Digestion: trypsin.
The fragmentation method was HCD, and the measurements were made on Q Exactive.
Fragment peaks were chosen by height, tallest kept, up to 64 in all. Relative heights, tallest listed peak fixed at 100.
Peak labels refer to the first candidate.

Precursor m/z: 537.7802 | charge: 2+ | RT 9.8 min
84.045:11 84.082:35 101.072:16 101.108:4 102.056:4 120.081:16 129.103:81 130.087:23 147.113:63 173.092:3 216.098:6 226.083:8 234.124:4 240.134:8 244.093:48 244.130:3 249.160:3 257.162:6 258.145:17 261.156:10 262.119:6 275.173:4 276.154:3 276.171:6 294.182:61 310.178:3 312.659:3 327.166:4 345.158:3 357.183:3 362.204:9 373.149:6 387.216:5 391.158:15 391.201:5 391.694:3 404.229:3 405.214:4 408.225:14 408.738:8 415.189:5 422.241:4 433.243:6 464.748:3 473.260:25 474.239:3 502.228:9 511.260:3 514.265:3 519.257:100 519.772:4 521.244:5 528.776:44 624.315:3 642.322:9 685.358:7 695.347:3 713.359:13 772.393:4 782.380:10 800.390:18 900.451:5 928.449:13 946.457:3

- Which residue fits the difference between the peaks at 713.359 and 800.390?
  The spacing comes out at 87.031. That corresponds to serine (S), residue mass 87.032.

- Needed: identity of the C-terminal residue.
  It is lysine (K).

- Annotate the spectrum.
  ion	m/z
y1 +K	147.11
y2 +Q	275.17
y3 +S	362.20
y4 +A	433.24
y7++ +RVQ	408.74
y8++ +E	473.26
b4	514.27
b5 +Q	642.32
b6 +A	713.36
b6++	357.18
b7 +S	800.39
b8 +Q	928.45
y1-H2O	129.10
y1-NH3	130.09
y2-H2O	257.16
y2-NH3	258.15
y8-NH3++	464.75
b5-H2O	624.32
b5-H2O++	312.66
b6-H2O	695.35
b7-H2O	782.38
b7-H2O++	391.69
a1	102.06
a7	772.39
a8	900.45
precursor-H2O++	528.78
immonium E-H2O	84.05
immonium K-NH3	84.08
immonium Q	101.07
immonium K	101.11

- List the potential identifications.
  EERVQASQK
Match confidence: confident

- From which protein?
  6-phosphogluconate dehydrogenase, decarboxylating (Pgd, Q9DCD0), residues 295 to 303.

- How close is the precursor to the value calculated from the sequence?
  The theoretical m/z is 537.7805, which gives an error of -0.6 ppm.

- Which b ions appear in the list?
  b4, b5, b6, b7 and b8.

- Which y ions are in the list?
  y1, y2, y3, y4, y7 and y8.